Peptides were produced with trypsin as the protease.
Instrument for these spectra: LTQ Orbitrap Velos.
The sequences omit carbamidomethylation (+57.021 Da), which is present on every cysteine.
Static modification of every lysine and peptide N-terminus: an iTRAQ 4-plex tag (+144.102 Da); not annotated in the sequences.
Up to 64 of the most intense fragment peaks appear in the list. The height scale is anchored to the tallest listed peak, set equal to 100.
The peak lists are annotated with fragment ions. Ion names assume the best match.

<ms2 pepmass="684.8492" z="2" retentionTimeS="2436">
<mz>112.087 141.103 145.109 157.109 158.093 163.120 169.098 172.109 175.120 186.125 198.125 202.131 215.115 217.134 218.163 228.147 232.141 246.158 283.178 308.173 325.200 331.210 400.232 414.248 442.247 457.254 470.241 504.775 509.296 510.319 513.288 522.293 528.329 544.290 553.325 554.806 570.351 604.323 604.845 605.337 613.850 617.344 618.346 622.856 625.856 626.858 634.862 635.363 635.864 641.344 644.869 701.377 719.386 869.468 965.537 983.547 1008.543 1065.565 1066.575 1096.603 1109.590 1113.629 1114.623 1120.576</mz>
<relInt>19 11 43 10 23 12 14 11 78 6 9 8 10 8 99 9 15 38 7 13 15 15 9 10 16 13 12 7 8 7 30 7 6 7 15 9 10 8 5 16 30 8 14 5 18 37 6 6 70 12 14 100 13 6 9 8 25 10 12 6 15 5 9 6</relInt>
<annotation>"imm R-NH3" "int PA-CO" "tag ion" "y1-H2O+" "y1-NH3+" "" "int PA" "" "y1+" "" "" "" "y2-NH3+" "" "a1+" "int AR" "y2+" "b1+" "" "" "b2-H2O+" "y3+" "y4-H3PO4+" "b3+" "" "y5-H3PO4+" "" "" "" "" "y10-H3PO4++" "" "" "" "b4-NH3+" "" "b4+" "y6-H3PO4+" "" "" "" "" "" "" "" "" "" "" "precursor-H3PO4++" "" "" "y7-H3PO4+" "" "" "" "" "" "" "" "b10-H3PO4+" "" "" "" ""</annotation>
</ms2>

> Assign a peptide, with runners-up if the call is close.
TPARPFGS[+79.9663]VGR
Confidence: firm, 99%